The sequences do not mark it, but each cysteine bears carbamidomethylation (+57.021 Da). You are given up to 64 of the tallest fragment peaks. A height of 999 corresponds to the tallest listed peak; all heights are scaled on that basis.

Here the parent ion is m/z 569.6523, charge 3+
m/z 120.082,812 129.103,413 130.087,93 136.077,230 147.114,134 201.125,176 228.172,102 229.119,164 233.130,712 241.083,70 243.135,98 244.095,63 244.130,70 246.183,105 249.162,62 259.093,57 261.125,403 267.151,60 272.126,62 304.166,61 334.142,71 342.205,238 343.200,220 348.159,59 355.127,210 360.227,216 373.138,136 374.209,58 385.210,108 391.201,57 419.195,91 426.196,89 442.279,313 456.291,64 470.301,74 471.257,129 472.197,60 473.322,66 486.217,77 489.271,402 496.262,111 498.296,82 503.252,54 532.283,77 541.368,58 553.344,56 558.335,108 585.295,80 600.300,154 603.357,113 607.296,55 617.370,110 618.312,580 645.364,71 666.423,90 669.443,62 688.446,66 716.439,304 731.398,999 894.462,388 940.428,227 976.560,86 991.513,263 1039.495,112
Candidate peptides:
- VKDILFPYIEENVK 99%
Modifications: none; Molecular formula: C81H127N17O23; Calculated monoisotopic mass: 1705.9291 Da; Mass error: +3.5 ppm; From protein: Enolase-phosphatase E1 (ENOPH1, Q9UHY7); Position in protein: 27-40; Taxon: Homo sapiens; Neutral mass: 1705.935 Da
Fragment assignments:
| m/z | ion |
|---|---|
| 731.40 | y_6 |
| 120.08 | immonium F |
| 233.13 | int PY-CO |
| 618.31 | y_5 |
| 129.10 | y_1-H2O |
| 261.13 | int PY |
| 489.27 | y_4 |
| 894.46 | y_7 |
| 716.44 | b_6 |
| 991.51 | y_8 |
| 342.21 | int DIL |
| 136.08 | immonium Y |
| 343.20 | b_3 |
| 360.23 | y_3 |
| 355.13 | int EEN-H2O |
| 201.13 | int DI-CO |
| 229.12 | int DI |
| 600.30 | y_5-H2O |
| 373.14 | int EEN |
| 147.11 | y_1 |
| 471.26 | y_4-H2O |
| 496.26 | y_8^2+ |
| 246.18 | y_2 |
| 228.17 | b_2 |
| 243.14 | int IE |
| 130.09 | y_1-NH3 |
| 976.56 | b_8 |
| 470.30 | int KDIL |
| 244.13 | int KD |
| 241.08 | int EE-H2O |
| 688.45 | a_6 |
| 244.10 | int EN |
| 374.21 | int PYI |
| 259.09 | int EE |
| 503.25 | int PYIE |

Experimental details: Taxon: Homo sapiens. Fragmentation used: HCD.